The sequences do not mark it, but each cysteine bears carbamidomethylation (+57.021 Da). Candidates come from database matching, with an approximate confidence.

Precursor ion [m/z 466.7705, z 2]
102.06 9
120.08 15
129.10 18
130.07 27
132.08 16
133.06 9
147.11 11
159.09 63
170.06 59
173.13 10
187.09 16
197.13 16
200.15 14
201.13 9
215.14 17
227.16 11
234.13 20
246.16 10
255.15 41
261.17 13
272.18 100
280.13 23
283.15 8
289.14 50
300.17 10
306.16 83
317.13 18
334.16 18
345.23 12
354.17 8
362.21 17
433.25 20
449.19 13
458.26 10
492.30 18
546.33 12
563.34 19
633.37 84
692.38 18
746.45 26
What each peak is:
147.11,y1 +K
362.21,y3 +TN
433.25,y4 +A
546.33,y5 +I
633.37,y6 +S
746.45,y7 +I
300.17,b2 +WI
129.10,y1-H2O
272.18,a2
458.26,precursor-NH3 2+
159.09,imm(W)
Match: WISIATNK (0.99)
Modified residues: none | Formula: C43H69N11O12 | Error: +14.7 ppm | Matched intensity: 38% | Backbone bonds with an ion: 6 of 7 | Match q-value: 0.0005 | Protein match: Glycine/betaine ABC transporter (opuAC, A0A1D2K3G7) | Location: 234-241 | Neutral mass: 931.526 Da | Residues the ladder does not order: T6-N7

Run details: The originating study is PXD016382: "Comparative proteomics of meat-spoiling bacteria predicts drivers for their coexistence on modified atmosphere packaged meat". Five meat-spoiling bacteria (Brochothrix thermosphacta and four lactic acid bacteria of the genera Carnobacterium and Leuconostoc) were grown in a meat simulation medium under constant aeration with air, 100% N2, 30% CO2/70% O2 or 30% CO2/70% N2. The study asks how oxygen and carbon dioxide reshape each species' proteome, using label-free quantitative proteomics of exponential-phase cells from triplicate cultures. The sample: material: bacterial cells; medium: meat simulation medium; time: exponential growth phase. Enzyme: trypsin. Fragmentation by HCD; spectra measured on Q Exactive HF-X.